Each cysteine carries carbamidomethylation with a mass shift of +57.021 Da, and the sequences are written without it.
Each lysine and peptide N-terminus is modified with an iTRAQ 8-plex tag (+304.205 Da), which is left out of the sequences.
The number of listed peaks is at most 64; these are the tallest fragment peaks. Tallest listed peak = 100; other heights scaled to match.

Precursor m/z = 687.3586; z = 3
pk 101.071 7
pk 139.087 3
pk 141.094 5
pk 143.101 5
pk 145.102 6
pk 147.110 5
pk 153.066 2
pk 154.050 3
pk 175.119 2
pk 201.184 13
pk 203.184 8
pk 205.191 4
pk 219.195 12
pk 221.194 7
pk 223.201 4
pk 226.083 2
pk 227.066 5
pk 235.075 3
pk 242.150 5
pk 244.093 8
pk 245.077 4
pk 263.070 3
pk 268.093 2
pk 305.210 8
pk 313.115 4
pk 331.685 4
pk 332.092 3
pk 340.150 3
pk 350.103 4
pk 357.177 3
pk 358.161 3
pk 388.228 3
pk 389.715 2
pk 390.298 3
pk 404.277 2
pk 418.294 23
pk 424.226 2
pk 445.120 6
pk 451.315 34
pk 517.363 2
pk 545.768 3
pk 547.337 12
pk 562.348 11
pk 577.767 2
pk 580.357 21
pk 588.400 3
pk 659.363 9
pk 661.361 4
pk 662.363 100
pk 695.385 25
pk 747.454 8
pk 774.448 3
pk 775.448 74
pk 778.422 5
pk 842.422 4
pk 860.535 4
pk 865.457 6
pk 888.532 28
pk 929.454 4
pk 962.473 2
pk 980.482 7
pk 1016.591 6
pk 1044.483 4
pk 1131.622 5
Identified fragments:
451.315	y1
580.357	y2
695.385	y3
842.422	y4
929.454	y5
1044.483	y6
418.294	b1
547.337	b2
662.363	b3
775.448	b4
888.532	b5
1016.591	b6
1131.622	b7
562.348	y2-H2O
778.422	y4-CH4SO
865.457	y5-CH4SO
980.482	y6-CH4SO
577.767	y7-H2O^2
390.298	a1
747.454	a4
860.535	a5
227.066	internal-ED-H2O
235.075	internal-SM(ox)
242.150	internal-LQ
244.093	internal-QD
245.077	internal-ED
263.070	internal-M(ox)D
332.092	internal-DSM(ox)-H2O
340.150	internal-EDL-H2O
350.103	internal-DSM(ox)
357.177	internal-LQD
358.161	internal-EDL
101.071	imm(Q)
305.210	intact tag
Candidate: LEDLLQDSM(ox)DEK, 99%
Modifications: oxidation on M9 | Precursor mass error: -3.1 ppm | Bonds covered: 11 of 11 | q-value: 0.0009 | Measured neutral mass: 2059.054 Da

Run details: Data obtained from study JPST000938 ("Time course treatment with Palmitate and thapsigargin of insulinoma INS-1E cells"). Species sampled: Rattus rattus. The sample: material: INS-1E insulinoma cells; strain: INS-1E. Protein cleavage by trypsin. Spectra were recorded on LTQ Orbitrap Velos using HCD fragmentation.